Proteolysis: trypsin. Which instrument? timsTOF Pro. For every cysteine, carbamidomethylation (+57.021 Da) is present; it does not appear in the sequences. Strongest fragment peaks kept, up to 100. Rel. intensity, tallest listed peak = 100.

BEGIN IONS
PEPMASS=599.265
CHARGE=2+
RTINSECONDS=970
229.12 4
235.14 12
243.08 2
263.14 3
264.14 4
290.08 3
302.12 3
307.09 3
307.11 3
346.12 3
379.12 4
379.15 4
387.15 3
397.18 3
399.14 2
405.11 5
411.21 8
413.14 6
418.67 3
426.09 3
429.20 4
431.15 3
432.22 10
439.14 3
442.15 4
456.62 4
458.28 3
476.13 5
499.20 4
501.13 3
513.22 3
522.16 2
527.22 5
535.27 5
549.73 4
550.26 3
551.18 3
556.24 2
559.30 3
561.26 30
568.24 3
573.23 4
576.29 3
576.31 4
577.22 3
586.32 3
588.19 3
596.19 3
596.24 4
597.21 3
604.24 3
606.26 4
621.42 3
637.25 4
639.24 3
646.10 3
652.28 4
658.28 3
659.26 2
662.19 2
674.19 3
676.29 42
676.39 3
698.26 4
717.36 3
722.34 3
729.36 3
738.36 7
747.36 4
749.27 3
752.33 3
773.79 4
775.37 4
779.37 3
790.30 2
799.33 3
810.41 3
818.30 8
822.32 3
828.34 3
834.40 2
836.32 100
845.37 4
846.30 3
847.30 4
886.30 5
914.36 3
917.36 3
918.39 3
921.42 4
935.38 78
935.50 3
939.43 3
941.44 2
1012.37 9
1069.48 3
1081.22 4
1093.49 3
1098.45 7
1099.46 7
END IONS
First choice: VYVCDEGAER
Posterior probability: 0.99
Modifications: only the fixed ones; Formula: C49H76N14O19S; Matched intensity: 53%; Bond coverage: 6 of 9; Observed mass: 1196.515 Da; Order not shown by the fragments: G7-R10
Peak identities:
235.14,a2
263.14,b2
387.15,EGAE internal
405.11,CDE internal
418.67,y7^2
432.22,y4
549.73,y9^2
561.26,y5
658.28,y6-18
659.26,y6-17
676.29,y6
818.30,y7-18
836.32,y7
917.36,y8-18
935.38,y8
1098.45,y9
1099.46,y9 M+1